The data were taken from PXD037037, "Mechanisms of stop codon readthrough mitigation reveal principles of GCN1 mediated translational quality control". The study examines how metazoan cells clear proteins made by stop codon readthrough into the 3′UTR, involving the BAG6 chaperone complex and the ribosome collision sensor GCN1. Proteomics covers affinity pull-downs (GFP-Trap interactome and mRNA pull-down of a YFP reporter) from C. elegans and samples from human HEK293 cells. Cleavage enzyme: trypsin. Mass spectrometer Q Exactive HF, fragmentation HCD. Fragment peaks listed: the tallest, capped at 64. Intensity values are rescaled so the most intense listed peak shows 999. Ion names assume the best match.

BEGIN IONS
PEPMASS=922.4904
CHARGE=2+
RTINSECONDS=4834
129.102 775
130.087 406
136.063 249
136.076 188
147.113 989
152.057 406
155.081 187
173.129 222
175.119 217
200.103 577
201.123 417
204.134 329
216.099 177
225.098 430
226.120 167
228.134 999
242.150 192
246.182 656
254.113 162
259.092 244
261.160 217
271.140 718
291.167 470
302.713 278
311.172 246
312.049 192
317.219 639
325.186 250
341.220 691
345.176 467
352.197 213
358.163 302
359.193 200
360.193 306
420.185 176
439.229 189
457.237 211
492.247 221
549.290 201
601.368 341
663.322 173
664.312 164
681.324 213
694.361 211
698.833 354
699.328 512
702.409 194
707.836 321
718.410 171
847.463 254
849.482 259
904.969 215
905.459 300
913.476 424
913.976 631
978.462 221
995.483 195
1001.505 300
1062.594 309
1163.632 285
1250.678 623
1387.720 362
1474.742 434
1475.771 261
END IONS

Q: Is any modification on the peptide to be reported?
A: None to report.

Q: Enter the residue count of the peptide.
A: The peptide has 19 residues.

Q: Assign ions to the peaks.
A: {"147.113": "y1", "246.182": "y2", "317.219": "y3", "601.368": "y6", "702.409": "y7", "849.482": "y8", "1062.594": "y11", "1163.632": "y12", "1250.678": "y13", "1387.720": "y14", "694.361": "y14²⁺", "1474.742": "y15", "200.103": "b2", "271.140": "b3", "457.237": "b5", "681.324": "b7", "995.483": "b11", "707.836": "b15²⁺", "129.102": "y1-H2O", "130.087": "y1-NH3", "254.113": "b3-NH3", "352.197": "b4-H2O", "439.229": "b5-H2O", "663.322": "b7-H2O", "664.312": "b7-NH3", "978.462": "b11-NH3", "698.833": "b15-H2O²⁺", "699.328": "b15-NH3²⁺", "913.476": "p-H2O²⁺", "913.976": "p-NH3²⁺", "216.099": "internal TN", "225.098": "internal SH", "242.150": "internal AAV", "341.220": "internal GLAV", "420.185": "internal FTNG"}

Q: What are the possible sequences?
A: QAAVSHSTGGVFTNGLAVK
Match probability: 99%

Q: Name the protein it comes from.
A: Cytochrome b-c1 complex subunit Rieske, mitochondrial (isp-1, O44512, Caenorhabditis elegans), residues 51 to 69.

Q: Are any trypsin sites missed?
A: Zero.